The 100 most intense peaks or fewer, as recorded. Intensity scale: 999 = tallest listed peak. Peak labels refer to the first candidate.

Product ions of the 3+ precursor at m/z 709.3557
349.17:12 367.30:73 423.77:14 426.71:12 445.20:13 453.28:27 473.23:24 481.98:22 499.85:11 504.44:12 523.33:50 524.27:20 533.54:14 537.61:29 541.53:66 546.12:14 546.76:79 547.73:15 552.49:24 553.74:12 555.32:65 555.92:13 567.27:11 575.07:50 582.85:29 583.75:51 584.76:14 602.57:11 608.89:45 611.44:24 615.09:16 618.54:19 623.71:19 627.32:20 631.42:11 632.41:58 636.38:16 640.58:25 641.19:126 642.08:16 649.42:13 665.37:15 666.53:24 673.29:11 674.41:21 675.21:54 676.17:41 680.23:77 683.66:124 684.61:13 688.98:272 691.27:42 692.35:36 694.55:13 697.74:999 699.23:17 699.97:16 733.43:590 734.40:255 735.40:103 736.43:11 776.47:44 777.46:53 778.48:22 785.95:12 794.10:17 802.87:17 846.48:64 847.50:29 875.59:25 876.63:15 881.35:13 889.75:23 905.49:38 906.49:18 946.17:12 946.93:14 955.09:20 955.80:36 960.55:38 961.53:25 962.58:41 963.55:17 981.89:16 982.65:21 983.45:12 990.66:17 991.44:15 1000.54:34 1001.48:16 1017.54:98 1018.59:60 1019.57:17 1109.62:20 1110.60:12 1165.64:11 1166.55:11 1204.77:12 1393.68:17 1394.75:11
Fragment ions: y4 523.33; y6 +PI 733.43; y7 +L 846.48; y8 +N 960.55; y9 +G 1017.54; y10²⁺ +F 582.85; y11²⁺ +G 611.44; b6 777.46; b7 +Q 905.49; b7²⁺ 453.28; b8 +G 962.58; b8²⁺ 481.98; b9²⁺ +F 555.32; b10²⁺ +G 583.75; b11²⁺ +N 641.19; b12²⁺ +L 697.74; y9-NH3 1000.54; y4 iso1 524.27; y6 iso1 734.40; b6 iso1 778.48; y7 iso1 847.50; b7 iso1 906.49; y8 iso1 961.53; b8 iso1 963.55; y9-NH3 iso1 1001.48; y9 iso1 1018.59
Plausible peptides:
1. IDRYTQQGFGNLPIC(+71.04)MAK	90%
PTMs: propionamide on C15
Molecular formula: C93H148N26O27S2
Error: +0.2 ppm
Intensity explained: 57%
Bond coverage: 8 of 17
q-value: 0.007
From protein: Monofunctional C1-tetrahydrofolate synthase, mitochondrial (Mthfd1l, Q3V3R1)
Location: 891-908
Order not shown by the fragments: I1-Q6, P13-I14, C15-K18

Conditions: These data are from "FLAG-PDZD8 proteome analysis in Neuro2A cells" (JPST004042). The sample under study is from Mus musculus. Recorded for this sample: strain: Neuro2A; material: cells; extract: anti-FLAG immunoprecipitate, SDS-PAGE separated. The digestion used trypsin. These spectra were measured on LTQ Orbitrap. MS2 resolution: low (0.5 m/z tolerance).